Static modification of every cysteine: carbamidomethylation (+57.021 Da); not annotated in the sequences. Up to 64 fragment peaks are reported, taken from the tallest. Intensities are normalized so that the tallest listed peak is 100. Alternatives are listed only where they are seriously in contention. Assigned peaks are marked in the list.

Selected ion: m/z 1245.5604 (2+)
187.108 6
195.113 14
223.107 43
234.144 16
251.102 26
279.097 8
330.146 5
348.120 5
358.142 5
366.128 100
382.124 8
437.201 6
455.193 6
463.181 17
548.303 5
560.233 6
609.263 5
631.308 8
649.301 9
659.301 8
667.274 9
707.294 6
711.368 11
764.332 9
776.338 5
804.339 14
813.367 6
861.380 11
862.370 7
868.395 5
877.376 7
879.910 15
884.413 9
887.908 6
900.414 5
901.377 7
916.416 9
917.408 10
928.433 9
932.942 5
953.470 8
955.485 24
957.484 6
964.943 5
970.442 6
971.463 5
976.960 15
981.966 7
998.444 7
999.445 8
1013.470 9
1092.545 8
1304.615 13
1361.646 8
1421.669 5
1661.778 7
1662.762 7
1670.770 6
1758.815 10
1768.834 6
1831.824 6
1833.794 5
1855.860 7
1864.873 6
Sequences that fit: no confident match
Measured neutral mass: 2489.106 Da

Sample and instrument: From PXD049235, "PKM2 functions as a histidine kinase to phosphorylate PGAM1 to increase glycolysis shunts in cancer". Sampled organism(s): Homo sapiens. Sample conditions: strain: A549; material: cells; extract: PGAM1 immunoprecipitate, in-gel digest. Enzyme: trypsin. The fragmentation method was HCD, and the measurements were made on Q Exactive HF.